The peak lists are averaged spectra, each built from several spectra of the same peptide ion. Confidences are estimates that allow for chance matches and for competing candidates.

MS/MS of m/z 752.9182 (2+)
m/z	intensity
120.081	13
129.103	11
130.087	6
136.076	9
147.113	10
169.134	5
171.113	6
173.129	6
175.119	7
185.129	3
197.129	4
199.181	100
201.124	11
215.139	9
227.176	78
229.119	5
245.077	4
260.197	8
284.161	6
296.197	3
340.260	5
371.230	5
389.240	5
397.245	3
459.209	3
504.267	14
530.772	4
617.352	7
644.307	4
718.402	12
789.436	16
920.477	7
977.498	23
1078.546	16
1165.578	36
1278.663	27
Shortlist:
1. IIISTGMATIDEIK: 0.99
PTMs: none
Formula: C66H117N15O22S
Calculated monoisotopic mass: 1503.8218 Da
Explained intensity: 88%
Interpreted peaks:
120.081	13	unknown
129.103	11	y1-H2O
130.087	6	y1-NH3
136.076	9	unknown
147.113	10	y1
169.134	5	unknown
171.113	6	unknown
173.129	6	IS-CO internal
175.119	7	unknown
185.129	3	unknown
197.129	4	TI-H2O internal
199.181	100	a2
201.124	11	IS internal
215.139	9	TI internal
227.176	78	b2
229.119	5	ID internal
245.077	4	DE internal
260.197	8	y2
284.161	6	unknown
296.197	3	unknown
340.260	5	b3
371.230	5	y3-H2O
389.240	5	y3
397.245	3	unknown
459.209	3	TIDE internal
504.267	14	y4
530.772	4	y10-H2O 2+
617.352	7	y5
644.307	4	unknown
718.402	12	y6
789.436	16	y7
920.477	7	y8
977.498	23	y9
1078.546	16	y10
1165.578	36	y11
1278.663	27	y12

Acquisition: The sample was taken from Escherichia coli. The data were collected using HCD fragmentation.